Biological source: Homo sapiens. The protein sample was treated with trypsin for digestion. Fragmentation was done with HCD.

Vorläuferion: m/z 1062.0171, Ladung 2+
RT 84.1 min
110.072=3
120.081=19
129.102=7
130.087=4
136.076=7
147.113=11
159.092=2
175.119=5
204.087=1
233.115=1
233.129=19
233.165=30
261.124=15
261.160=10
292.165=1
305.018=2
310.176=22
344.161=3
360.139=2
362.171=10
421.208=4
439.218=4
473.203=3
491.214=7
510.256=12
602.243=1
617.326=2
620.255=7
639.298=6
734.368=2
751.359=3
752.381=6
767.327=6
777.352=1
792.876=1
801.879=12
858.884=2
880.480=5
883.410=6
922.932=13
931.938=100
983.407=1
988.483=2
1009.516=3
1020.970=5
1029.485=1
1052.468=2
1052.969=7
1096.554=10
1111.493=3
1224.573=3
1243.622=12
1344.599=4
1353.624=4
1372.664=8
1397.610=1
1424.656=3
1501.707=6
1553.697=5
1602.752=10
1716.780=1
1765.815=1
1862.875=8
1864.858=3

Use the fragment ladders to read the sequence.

With m/z 1062.0171 and charge 2+, the precursor has a neutral mass of 2122.020 Da.

y-ion series, C-terminus onward, starting at 19.018 (water plus a proton):
y1 147.113: +128.095 = K
y2 310.176: +163.063 = Y
y3 439.218: +129.042 = E
y4 510.256: +71.038 = A
y5 639.298: +129.042 = E
y6 752.381: +113.083 = L/I
y7 880.480: +128.099 = K
y8 1009.516: +129.036 = E
y9 1096.554: +87.038 = S
y10 1243.622: +147.068 = F
y11 1372.664: +129.042 = E
y12 1501.707: +129.043 = E
y13 1602.752: +101.045 = T
y14 1765.815: +163.063 = Y
y15 1862.875: +97.060 = P
Intact peptide (MH+) less the final y ion: 260.15 = maybe F + L/I; order not shown

Starting from a proton (1.007), the b series reads from the N-terminus:
b2 261.160: +260.153 = maybe F + L/I; order not shown
b ion 751.359: +490.199 = an unassigned stretch

From these steps alone: (260.153 Da)PYTEEFSEKLEAEYK. Read L as L or I.

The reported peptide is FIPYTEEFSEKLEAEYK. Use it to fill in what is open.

FI accounts for the 260.153 gap (calc. 260.152).
Peptide mass: 2122.015 Da (calculated).

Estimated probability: 99%
What each peak is: {"y1": 147.113, "y2": 310.176, "y3": 439.218, "y4": 510.256, "y5": 639.298, "y6": 752.381, "y7": 880.480, "y8": 1009.516, "y9": 1096.554, "y10": 1243.622, "y11": 1372.664, "y12": 1501.707, "y13": 1602.752, "y13++": 801.879, "y14": 1765.815, "y14++": 883.410, "y15": 1862.875, "y15++": 931.938, "y16++": 988.483, "b2": 261.160, "b6": 751.359, "y1-H2O": 129.102, "y1-NH3": 130.087, "y2-H2O": 292.165, "y3-H2O": 421.208, "y6-H2O": 734.368, "y13-H2O++": 792.876, "y15-H2O++": 922.932, "a2": 233.165, "PY-CO internal": 233.129, "PY internal": 261.124, "PYT-H2O internal": 344.161, "TEE internal": 360.139, "PYT internal": 362.171, "PYTE internal": 491.214, "PYTEE internal": 620.255, "PYTEEF internal": 767.327, "immonium F": 120.081, "immonium Y": 136.076}